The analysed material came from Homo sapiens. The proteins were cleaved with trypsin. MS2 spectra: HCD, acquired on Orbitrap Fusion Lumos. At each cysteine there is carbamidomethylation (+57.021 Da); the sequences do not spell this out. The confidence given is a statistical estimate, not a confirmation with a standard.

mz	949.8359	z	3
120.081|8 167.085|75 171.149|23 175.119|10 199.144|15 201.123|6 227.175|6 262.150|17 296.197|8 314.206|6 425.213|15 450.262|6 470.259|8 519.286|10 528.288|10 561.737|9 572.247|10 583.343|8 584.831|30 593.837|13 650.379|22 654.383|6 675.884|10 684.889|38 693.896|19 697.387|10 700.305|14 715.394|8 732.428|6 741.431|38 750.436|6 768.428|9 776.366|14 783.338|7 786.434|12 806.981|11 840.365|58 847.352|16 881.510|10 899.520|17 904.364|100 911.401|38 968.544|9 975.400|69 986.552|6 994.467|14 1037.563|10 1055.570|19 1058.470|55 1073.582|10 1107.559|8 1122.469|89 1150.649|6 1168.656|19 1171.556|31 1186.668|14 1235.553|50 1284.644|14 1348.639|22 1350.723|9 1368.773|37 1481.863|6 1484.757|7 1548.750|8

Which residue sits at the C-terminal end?
The residue is arginine (R).

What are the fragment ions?
175.119,y1
262.150,y2
425.213,y3
572.247,y4
700.305,y5
904.364,y7
975.400,y8
1122.469,y9
561.737,y9(2+)
1235.553,y10
1348.639,y11
1548.750,y13
199.144,b2
715.394,b8
786.434,b9
899.520,b10
986.552,b11
1073.582,b12
1186.668,b13
840.365,y7-64
911.401,y8-64
1058.470,y9-64
1171.556,y10-64
1284.644,y11-64
1484.757,y13-64
697.387,b8-18
768.428,b9-18
881.510,b10-18
968.544,b11-18
1055.570,b12-18
1168.656,b13-18
1368.773,b15-18
1481.863,b16-18
171.149,a2
201.123,int SL
227.175,int LL
296.197,int SLL-18
314.206,int SLL
120.081,Imm-F

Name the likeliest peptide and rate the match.
VVGTGTSLALSSLLSLLLFAGM(ox)QM(ox)YSR (0.99)